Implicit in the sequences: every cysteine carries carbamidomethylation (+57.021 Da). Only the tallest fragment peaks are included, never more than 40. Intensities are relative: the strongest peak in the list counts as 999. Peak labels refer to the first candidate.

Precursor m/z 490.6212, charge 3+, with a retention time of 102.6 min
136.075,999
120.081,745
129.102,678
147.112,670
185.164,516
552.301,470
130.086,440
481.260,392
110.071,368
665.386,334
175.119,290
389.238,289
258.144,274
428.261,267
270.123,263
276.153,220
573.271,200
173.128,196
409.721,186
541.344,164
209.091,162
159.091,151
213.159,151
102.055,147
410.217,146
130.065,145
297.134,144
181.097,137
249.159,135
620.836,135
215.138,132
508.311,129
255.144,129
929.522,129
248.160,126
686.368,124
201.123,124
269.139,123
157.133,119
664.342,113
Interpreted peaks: 147.11 y1 +K; 248.16 y2 +T; 508.31 y4 +LF; 929.52 y8; 213.16 b2 +VL; 129.10 y1-H2O; 130.09 y1-NH3; 620.84 y11-NH3²⁺; 185.16 a2; 110.07 Imm-H; 120.08 Imm-F
Sequence: VLQSIANHVLFTK - good, 90%
Modified residues: none; Chemical formula: C68H112N18O18; Calculated monoisotopic mass: 1468.8402 Da; Precursor mass error: +1.1 ppm; Bonds covered: 5 of 12; Species: Mus musculus; Measured neutral mass: 1468.842 Da

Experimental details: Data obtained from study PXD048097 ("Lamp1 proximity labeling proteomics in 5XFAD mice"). The specimen is from Mus musculus. The sample: treatment: proximity labeling with Lamp1 bait. The digesting enzyme was trypsin. The instrument was Q Exactive, and the fragmentation method was HCD.